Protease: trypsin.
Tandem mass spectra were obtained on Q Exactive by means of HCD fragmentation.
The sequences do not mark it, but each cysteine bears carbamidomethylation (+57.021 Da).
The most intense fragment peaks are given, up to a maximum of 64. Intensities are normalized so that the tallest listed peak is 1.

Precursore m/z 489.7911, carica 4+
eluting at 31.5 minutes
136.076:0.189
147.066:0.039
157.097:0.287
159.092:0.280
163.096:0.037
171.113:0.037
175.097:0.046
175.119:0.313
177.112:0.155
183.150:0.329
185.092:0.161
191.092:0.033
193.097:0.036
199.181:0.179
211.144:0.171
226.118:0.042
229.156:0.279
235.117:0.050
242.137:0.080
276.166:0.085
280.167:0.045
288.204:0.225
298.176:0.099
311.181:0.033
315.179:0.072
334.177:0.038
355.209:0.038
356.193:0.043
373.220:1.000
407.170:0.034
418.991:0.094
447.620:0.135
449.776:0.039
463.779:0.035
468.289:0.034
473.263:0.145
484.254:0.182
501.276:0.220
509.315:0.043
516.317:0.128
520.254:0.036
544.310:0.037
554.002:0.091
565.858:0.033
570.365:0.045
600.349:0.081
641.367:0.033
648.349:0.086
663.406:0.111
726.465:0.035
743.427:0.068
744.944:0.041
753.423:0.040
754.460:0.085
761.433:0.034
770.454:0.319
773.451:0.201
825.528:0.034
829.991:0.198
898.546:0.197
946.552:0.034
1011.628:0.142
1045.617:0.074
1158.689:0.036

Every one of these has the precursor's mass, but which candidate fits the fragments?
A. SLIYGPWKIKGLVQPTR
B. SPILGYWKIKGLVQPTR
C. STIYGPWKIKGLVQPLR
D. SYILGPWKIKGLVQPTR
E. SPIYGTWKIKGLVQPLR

SPILGYWKIKGLVQPTR, labeled B.

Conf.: 0.99
Identified fragments: Y immonium at 136.076; a2 at 157.097; W immonium at 159.092; int. LG at 171.113; y1 at 175.119; int. PI-CO at 183.150; b2 at 185.092; int. PI at 211.144; int. QP at 226.118; y4-H2O^2+ at 242.137; y2 at 276.166; b3-H2O at 280.167; b3 at 298.176; int. LGY at 334.177; y3-H2O at 355.209; y3-NH3 at 356.193; y3 at 373.220; int. GYW at 407.170; y8^2+ at 449.776; b5 at 468.289; b8^2+ at 473.263; y4-NH3 at 484.254; y4 at 501.276; int. LGYW at 520.254; int. PILGY at 544.310; y10^2+ at 570.365; y5 at 600.349; y11^2+ at 663.406; y12^2+ at 744.944; y7-NH3 at 753.423; y7 at 770.454; y13^2+ at 773.451; y14^2+ at 829.991; y8 at 898.546; y9 at 1011.628